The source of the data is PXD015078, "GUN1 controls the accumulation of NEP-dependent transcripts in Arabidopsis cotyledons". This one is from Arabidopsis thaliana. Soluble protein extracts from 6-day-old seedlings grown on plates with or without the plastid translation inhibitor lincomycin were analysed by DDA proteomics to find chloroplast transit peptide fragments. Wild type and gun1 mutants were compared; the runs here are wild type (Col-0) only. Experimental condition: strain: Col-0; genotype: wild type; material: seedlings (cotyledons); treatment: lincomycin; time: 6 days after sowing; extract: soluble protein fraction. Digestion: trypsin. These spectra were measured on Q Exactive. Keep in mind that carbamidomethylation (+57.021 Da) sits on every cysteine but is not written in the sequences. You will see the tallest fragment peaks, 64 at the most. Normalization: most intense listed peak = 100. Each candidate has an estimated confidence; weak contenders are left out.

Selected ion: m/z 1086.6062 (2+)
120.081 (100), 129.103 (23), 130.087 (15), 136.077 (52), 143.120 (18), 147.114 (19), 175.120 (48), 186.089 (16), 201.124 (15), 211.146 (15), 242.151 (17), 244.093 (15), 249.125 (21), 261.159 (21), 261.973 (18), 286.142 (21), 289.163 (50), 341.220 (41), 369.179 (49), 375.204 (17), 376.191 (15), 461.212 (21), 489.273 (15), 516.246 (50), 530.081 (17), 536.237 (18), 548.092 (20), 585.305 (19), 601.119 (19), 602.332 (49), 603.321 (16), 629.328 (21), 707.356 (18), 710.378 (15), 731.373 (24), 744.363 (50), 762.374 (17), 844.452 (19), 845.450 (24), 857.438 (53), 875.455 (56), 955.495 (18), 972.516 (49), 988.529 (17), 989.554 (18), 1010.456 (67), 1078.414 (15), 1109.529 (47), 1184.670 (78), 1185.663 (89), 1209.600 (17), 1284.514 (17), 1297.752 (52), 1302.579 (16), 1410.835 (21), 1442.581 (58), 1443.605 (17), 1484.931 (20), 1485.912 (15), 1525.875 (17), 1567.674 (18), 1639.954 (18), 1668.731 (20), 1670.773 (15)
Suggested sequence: DGLTFLDLIVIQIENLNNK
Conf.: 99%
Could also be: none in contention
PTMs: none | Theoretical neutral mass: 2171.1838 Da | Backbone bonds with an ion: 12 of 18 | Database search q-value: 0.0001 | Measured neutral mass: 2171.198 Da | Order not fixed by the main ion series: D1-L3, T4-L6, V10-I11, N15-L16
Ions assigned: 147.114: y1, 261.159: y2, 375.204: y3, 602.332: y5, 731.373: y6, 844.452: y7, 972.516: y8, 1184.670: y10, 1297.752: y11, 1410.835: y12, 1525.875: y13, 286.142: b3, 762.374: b7, 875.455: b8, 988.529: b9, 129.103: y1-H2O, 130.087: y1-NH3, 585.305: y5-NH3, 955.495: y8-NH3, 369.179: b4-H2O, 516.246: b5-H2O, 629.328: b6-H2O, 744.363: b7-H2O, 857.438: b8-H2O, 242.151: internal IQ, 244.093: internal EN, 249.125: internal TF, 341.220: internal VIQ, 376.191: internal FLD, 489.273: internal FLDL, 120.081: imm F, 1185.663: y10 iso1